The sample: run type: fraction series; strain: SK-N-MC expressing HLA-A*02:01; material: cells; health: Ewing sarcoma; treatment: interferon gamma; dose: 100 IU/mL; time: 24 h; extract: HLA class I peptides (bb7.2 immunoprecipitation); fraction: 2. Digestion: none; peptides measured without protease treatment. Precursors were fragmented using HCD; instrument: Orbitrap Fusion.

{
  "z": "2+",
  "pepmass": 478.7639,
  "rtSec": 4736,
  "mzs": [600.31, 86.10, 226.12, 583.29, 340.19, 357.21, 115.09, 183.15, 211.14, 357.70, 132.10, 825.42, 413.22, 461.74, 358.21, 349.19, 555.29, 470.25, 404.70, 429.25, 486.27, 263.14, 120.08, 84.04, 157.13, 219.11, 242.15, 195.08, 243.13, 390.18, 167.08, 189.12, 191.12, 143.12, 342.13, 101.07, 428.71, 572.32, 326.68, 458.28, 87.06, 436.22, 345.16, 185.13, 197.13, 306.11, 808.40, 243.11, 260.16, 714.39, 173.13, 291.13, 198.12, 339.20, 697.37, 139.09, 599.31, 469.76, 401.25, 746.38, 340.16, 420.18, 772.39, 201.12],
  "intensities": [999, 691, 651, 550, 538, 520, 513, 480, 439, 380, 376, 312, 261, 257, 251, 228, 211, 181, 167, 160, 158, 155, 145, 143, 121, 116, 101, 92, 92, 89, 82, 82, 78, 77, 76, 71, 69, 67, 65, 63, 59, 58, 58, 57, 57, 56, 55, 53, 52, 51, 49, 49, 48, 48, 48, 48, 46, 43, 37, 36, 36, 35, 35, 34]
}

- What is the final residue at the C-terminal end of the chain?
  Leucine or isoleucine (L/I)

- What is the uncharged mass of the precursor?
  955.513 Da, from (m/z − 1.00728) × 2.

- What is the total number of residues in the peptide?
  The peptide has 9 residues.

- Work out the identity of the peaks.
  132.10 (y1 +L), 260.16 (y2 +Q), 357.21 (y3 +P), 599.31 (y6 +AGN), 746.38 (y7 +F), 211.14 (b2 +PL), 358.21 (b3 +F), 429.25 (b4 +A), 486.27 (b5 +G), 600.31 (b6 +N), 697.37 (b7 +P), 825.42 (b8 +Q), 242.15 (y2-H2O), 243.13 (y2-NH3), 339.20 (y3-H2O), 340.19 (y3-NH3), 583.29 (b6-NH3), 808.40 (b8-NH3), 183.15 (a2), 401.25 (a4), 458.28 (a5), 572.32 (a6), 469.76 (precursor-H2O++), 470.25 (precursor-NH3++), 191.12 (internal FA-CO), 198.12 (internal PQ-CO), 219.11 (internal FA), 226.12 (internal PQ), 243.11 (internal AGN), 340.16 (internal NPQ), 390.18 (internal FAGN), 84.04 (immonium Q-NH3), 86.10 (immonium L/I), 87.06 (immonium N), 101.07 (immonium Q), 120.08 (immonium F)

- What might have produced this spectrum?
  PLFAGNPQL
Confidence: confident, 99%

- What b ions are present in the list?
  b2, b3, b4, b5, b6, b7 and b8.

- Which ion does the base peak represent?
  m/z 600.31: b6, the first 6 residues (PLFAGN), charge 1+.